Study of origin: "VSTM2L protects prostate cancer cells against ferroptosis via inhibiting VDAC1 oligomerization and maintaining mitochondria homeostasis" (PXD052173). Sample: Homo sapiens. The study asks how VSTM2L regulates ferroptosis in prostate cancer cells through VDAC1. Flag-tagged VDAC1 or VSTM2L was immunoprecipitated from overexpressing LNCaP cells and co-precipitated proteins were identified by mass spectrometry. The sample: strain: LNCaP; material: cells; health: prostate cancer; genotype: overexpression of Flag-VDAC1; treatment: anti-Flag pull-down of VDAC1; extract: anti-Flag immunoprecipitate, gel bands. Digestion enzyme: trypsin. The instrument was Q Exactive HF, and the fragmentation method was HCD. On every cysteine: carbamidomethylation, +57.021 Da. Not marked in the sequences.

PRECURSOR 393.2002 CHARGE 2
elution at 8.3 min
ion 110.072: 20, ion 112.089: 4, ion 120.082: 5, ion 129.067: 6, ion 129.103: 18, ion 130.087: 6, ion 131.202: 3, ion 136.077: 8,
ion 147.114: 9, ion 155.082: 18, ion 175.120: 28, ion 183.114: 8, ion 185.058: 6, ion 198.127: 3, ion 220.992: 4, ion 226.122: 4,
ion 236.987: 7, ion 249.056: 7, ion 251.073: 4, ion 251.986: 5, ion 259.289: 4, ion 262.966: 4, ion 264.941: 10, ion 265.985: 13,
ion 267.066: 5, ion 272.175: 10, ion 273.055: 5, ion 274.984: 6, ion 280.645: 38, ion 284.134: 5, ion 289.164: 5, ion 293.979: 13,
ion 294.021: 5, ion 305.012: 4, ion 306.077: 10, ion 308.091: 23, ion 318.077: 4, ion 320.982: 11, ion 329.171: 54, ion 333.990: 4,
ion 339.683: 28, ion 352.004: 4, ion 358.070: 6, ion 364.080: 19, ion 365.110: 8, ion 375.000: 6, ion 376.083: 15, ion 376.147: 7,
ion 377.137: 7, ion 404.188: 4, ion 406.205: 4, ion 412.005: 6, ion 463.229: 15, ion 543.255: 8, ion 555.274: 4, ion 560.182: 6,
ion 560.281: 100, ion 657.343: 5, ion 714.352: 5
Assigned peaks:
imm R-17: 112.089
b2: 129.067
internal GP: 155.082
y1: 175.120
a3: 198.127
b3: 226.122
y6^2: 280.645
y7^2: 329.171
y4: 406.205
y5: 463.229
y6-17: 543.255
y6: 560.281
y7: 657.343
y8: 714.352
ID: AGPPGGSSR [99%]
Mods: none; Molecular formula: C31H52N12O12; Error: +3.9 ppm; Species: Homo sapiens; Measured neutral mass: 784.386 Da